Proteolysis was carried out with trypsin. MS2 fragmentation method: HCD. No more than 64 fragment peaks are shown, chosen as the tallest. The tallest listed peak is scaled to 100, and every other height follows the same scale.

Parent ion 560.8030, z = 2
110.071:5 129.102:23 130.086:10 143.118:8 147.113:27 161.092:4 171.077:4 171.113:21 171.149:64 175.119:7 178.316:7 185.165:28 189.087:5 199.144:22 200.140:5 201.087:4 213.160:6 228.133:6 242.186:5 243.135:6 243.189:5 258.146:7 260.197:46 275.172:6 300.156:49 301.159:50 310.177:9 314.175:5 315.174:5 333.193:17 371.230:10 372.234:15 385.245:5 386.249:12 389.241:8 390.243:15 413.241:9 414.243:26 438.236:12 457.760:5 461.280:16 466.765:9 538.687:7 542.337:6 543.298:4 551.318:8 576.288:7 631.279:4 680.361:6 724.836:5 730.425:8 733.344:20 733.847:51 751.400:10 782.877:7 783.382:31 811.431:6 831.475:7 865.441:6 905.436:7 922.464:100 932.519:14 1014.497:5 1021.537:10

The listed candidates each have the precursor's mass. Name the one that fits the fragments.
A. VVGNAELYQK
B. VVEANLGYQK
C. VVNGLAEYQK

A, sequence VVGNAELYQK.

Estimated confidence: 0.99
Fragment ions: 922.464 is y8, 171.149 is a2, 147.113 is y1, 129.102 is y1-18, 199.144 is b2, 438.236 is y3, 130.086 is y1-17, 1021.537 is y9, 751.400 is y6, 551.318 is y4, 905.436 is y8-17, 258.146 is y2-17, 865.441 is y7, 680.361 is y5, 275.172 is y2